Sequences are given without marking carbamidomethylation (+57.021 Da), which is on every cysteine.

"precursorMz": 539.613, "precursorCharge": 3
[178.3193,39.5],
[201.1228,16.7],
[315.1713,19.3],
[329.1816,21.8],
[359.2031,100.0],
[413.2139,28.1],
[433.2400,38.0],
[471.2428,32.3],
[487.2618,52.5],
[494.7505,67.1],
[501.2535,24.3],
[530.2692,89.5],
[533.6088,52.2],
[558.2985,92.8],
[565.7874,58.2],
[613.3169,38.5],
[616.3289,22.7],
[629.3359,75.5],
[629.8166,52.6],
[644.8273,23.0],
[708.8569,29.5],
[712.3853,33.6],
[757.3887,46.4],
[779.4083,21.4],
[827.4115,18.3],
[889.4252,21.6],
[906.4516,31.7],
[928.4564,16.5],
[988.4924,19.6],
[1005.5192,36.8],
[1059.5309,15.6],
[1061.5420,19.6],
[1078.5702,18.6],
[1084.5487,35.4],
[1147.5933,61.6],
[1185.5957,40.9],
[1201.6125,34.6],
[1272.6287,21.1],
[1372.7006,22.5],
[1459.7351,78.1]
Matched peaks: 201.1228 b2, 315.1713 y6^2, 329.1816 b3, 359.2031 y3, 413.2139 y8-H2O^2, 433.2400 c4, 471.2428 z4, 487.2618 y4, 501.2535 y10^2, 533.6088 precursor-H2O^3, 558.2985 y5, 613.3169 z6, 616.3289 b6, 629.3359 y6, 644.8273 y13^2, 708.8569 y14^2, 712.3853 z7, 757.3887 z15^2, 827.4115 z8, 889.4252 b9, 906.4516 c9, 928.4564 z9, 988.4924 b10, 1005.5192 c10, 1059.5309 b11, 1084.5487 z11, 1147.5933 c12, 1185.5957 z12, 1201.6125 y12, 1272.6287 z13, 1372.7006 c14, 1459.7351 c15
Putative peptide: SLQSTVGTDVAAQPSR [0.99]
PTMs: none
Intensity explained: 77%
Cleavages seen: 15 of 15
Measured neutral mass: 1615.817 Da
Residues the ladder does not order: none

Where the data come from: Recorded for this sample: organism: Homo sapiens; method: Orbitrap Fusion Lumos, trypsin digest, EThcD. The protein sample was treated with trypsin for digestion. Fragmentation technique: EThcD.